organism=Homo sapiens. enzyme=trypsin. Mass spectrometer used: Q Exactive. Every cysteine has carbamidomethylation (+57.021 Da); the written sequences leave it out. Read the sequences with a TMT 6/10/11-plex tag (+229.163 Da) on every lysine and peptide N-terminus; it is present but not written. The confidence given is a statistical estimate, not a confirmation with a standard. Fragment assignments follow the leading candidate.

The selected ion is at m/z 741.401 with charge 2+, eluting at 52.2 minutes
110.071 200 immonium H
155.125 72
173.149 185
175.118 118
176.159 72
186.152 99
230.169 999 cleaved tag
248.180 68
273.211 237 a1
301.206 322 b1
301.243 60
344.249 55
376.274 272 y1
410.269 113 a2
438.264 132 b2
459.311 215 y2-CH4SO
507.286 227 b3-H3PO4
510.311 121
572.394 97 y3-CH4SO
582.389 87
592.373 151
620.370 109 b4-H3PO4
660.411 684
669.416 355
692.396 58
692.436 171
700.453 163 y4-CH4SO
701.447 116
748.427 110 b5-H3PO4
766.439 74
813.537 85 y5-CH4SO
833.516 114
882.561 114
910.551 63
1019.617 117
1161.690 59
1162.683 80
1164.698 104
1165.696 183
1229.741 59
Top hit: AHS[Phospho]IQIM[Oxidation]K
Estimated confidence: 0.99
Formula: C56[13C]8H111N14[15N]2O19PS
Matched intensity: 49%
Bonds covered: 3 of 7
Protein match: Large ribosomal subunit protein eL20 (RPL18A, Q02543)